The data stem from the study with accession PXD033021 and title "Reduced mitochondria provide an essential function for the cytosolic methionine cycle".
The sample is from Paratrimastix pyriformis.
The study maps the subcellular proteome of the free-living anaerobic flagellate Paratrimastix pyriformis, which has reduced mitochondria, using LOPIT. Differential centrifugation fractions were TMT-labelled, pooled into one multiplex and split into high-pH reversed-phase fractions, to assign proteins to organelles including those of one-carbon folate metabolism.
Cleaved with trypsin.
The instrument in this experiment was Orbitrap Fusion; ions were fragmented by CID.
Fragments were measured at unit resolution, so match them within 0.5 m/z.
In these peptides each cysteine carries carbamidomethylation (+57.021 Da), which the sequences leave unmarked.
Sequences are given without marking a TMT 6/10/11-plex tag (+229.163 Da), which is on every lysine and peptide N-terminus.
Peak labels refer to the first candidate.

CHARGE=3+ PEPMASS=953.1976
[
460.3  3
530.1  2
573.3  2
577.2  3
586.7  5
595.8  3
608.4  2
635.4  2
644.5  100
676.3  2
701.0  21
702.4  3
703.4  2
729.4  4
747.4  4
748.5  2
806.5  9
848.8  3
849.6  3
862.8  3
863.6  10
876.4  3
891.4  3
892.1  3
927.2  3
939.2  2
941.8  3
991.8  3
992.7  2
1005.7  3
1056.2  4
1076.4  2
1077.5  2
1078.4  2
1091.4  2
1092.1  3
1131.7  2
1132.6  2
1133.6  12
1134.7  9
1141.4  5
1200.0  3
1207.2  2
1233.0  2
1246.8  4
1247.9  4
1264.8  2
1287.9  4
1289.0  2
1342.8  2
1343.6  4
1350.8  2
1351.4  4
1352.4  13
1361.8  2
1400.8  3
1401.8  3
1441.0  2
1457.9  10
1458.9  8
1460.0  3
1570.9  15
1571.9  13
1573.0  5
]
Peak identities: 460.3 is b2, 644.5 is b7++, 676.3 is y6, 701.0 is b8++, 702.4 is b4, 703.4 is b4 M+1, 747.4 is y7, 748.5 is y7 M+1, 806.5 is b10++, 876.4 is y8, 927.2 is b13++, 991.8 is b14++, 1005.7 is y9, 1056.2 is b15++, 1133.6 is y11, 1134.7 is y11 M+1, 1141.4 is b17++, 1246.8 is y12, 1287.9 is b7, 1289.0 is b7 M+1, 1400.8 is b8, 1401.8 is b8 M+1, 1457.9 is y14, 1458.9 is y14 M+1, 1570.9 is y15, 1571.9 is y15 M+1
Peptide: TELEKLDLPNLGAEEAVMTVAR
Match confidence: confident, 99%
Mods: only the fixed ones | Calculated monoisotopic mass: 2856.5672 Da | Precursor mass error: +1.3 ppm | Share of listed intensity explained: 68% | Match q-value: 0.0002 | Protein: Proteasome subunit alpha type-3 (PAPYR_10612, A0ABQ8U9T7) | Position in protein: 176-197 | Species: Paratrimastix pyriformis | Neutral mass: 2856.571 Da | Order taken from the database: T1-E2, L3-E4, K5-D7, P9-N10, G12-A13, M18-R22